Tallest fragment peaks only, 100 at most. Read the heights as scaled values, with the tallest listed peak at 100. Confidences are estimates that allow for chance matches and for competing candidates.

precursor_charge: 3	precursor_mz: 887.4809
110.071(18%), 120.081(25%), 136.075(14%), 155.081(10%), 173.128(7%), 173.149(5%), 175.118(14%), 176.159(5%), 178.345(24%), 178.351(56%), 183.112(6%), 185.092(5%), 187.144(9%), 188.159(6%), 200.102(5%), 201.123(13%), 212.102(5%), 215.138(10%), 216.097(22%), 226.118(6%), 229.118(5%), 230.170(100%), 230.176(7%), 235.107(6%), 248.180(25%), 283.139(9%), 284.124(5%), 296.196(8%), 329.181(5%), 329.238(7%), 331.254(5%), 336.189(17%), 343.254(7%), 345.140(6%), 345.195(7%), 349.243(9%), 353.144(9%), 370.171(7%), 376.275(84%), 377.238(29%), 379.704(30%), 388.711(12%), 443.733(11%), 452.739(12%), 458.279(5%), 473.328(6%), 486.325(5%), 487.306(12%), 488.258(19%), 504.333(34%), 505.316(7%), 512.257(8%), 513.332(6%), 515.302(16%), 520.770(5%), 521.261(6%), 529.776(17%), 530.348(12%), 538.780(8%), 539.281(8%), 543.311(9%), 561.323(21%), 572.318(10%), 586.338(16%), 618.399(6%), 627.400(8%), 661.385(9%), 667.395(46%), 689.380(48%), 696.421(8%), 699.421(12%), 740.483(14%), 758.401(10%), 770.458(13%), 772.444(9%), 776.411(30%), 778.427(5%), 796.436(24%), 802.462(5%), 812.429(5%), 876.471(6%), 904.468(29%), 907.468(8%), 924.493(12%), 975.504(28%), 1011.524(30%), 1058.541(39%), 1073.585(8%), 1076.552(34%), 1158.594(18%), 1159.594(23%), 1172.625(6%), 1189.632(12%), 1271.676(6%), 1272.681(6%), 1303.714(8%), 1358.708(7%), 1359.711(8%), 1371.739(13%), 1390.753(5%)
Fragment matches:
120.081 → Imm-F
136.075 → Imm-Y
173.128 → internal LS-CO
183.112 → internal LS-H2O
185.092 → internal PS
187.144 → internal TL-CO
200.102 → internal QA
201.123 → internal LS
215.138 → internal TL
216.097 → internal SQ
230.170 → tag ion
235.107 → internal FS
345.140 → internal SQE
349.243 → a1
376.275 → y1
377.238 → b1
486.325 → y2-H2O
487.306 → y2-NH3
504.333 → y2
543.311 → b3-H2O
561.323 → b3
661.385 → a4
667.395 → y3
689.380 → b4
758.401 → b5-H2O
776.411 → b5
778.427 → y4-H2O
796.436 → y4
876.471 → a6
904.468 → b6
907.468 → y5-NH3
924.493 → y5
975.504 → b7
1011.524 → y6
1058.541 → b8-H2O
1076.552 → b8
1158.594 → y7
1159.594 → y7 isotope
1189.632 → b9
1271.676 → y8
1272.681 → y8 isotope
1358.708 → y9
1359.711 → y9 isotope
1371.739 → b11-H2O
Match: (tmt)-FPSQSQATLLSIFSQEYQK(tmt) [0.99]
PTMs: a TMT 6/10/11-plex tag on the N-terminus and a TMT 6/10/11-plex tag on K19
Elemental formula: C116[13C]8H192N26[15N]2O36
Mass error: -2.0 ppm
Bonds covered: 17 of 18
Measured neutral mass: 2659.421 Da

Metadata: The study covers Homo sapiens and Mus musculus. Cryo-pulverized tumors lysed in 8M urea, LysC/trypsin digested, TMT11 labelled, high-pH RP fractionated (96 to 25 fractions); Fe-NTA phosphopeptide enrichment; Easy-nLC 1200 with Orbitrap Fusion Lumos, HCD. Sample details: material: patient-derived xenograft tumor; clinical group: ER-positive breast cancer; fraction: 05. The digestion used trypsin. The method of fragmentation was HCD.